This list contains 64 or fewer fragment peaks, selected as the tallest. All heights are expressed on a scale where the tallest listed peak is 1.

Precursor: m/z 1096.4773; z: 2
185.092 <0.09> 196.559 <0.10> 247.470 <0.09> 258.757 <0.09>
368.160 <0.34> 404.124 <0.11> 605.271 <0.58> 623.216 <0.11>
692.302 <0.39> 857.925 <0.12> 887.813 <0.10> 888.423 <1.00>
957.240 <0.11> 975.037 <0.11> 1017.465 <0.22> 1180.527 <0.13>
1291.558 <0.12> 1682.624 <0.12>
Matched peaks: y5 (605.27); y6 +S (692.30); y8 +PV (888.42); y9 +E (1017.47); y10 +Y (1180.53); b3 +GFY (368.16); y11-NH3 (1291.56); SP internal (185.09); C[Carbamidomethyl]DQ internal (404.12)
Peptide call: GFYIC[Carbamidomethyl]DQQYEPVSPNSC[Carbamidomethyl]K, high
Calculated monoisotopic mass: 2190.9350 Da
Matched intensity: 76%
Bonds covered: 6 of 17
Protein match: Bifunctional glutamate/proline--tRNA ligase (EPRS1, A0A671YUF6)
Position in protein: 681-698
Neutral mass: 2190.940 Da
Residues the ladder does not order: G1-Y3, I4-Q8, P11-V12, P14-K18

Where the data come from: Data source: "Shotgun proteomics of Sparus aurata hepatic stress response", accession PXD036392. Sample species: Sparus aurata. Recorded for this sample: material: liver; trial: net handling; time: 45 days. The digestion used trypsin. Instrument of acquisition: Q Exactive.